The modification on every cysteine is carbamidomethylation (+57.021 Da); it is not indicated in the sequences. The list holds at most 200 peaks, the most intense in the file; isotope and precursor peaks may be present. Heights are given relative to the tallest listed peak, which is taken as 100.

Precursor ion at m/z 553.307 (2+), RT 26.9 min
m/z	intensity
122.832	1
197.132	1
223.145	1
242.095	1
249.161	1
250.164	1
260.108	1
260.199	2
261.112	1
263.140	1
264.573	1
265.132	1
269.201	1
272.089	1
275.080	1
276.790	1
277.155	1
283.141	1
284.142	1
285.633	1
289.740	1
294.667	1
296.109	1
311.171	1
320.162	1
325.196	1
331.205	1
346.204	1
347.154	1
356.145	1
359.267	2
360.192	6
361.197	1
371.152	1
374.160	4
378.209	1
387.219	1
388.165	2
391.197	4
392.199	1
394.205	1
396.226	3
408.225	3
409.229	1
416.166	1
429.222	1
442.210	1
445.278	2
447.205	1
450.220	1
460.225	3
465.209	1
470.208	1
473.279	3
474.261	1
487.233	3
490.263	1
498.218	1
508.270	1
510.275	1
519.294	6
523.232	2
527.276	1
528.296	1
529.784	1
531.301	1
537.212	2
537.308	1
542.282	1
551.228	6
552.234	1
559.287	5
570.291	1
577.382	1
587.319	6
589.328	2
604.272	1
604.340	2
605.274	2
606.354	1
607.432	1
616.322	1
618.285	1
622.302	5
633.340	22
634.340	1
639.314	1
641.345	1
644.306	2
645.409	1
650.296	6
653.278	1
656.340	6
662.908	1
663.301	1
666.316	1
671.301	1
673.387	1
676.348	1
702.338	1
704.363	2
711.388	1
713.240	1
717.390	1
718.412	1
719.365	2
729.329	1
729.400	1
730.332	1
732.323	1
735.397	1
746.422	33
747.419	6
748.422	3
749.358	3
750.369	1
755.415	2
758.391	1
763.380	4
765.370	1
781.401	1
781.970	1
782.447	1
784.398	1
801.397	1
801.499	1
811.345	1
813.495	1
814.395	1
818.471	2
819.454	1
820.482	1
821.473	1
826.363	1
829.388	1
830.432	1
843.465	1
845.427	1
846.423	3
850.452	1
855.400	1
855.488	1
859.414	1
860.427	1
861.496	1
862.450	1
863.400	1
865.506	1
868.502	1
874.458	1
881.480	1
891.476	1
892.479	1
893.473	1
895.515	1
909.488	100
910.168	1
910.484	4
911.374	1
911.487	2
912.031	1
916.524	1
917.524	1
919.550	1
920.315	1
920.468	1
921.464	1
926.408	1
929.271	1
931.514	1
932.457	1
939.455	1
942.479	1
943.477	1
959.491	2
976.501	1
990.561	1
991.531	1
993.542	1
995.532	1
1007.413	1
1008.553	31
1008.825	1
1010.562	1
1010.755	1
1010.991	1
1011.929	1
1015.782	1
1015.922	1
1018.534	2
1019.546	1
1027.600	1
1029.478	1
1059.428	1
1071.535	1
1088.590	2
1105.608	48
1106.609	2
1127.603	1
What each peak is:
260.199 → y2
359.267 → y3
519.294 → y4
633.340 → y5
746.422 → y6
909.488 → y7
1008.553 → y8
197.132 → b2
360.192 → b3
473.279 → b4
587.319 → b5
846.423 → b7
959.491 → b8
616.322 → y5-17
729.400 → y6-17
991.531 → y8-17
570.291 → b5-17
729.329 → b6-18
829.388 → b7-17
942.479 → b8-17
445.278 → a4
931.514 → a8
1105.608 → precursor
249.161 → internal-YL-28
260.108 → internal-CV
263.140 → internal-VY
275.080 → internal-NC
277.155 → internal-YL
388.165 → internal-LNC
391.197 → internal-YLN
487.233 → internal-LNCV
490.263 → internal-VYLN
551.228 → internal-YLNC
250.164 → internal-YL-28 iso1
261.112 → internal-CV iso1
361.197 → b3 iso1
392.199 → internal-YLN iso1
552.234 → internal-YLNC iso1
634.340 → y5 iso1
730.332 → b6-18 iso1
747.419 → y6 iso1
748.422 → y6 iso2
910.484 → y7 iso1
911.487 → y7 iso2
943.477 → b8-17 iso1
1106.609 → precursor iso1
Suggested sequence: PVYLNCVLK
Assignment confidence: firm, 99%
Also possible: none
Modifications: only the fixed ones; Calculated mass: 1104.6002 Da; Backbone bonds with an ion: 8 of 8

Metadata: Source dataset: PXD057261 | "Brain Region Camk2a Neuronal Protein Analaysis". The sample was taken from Mus musculus. Sample details: extract: BONCAT-labelled protein enrichment (DBCO beads). Peptides were generated by digestion with trypsin. The peptides were measured on timsTOF Pro.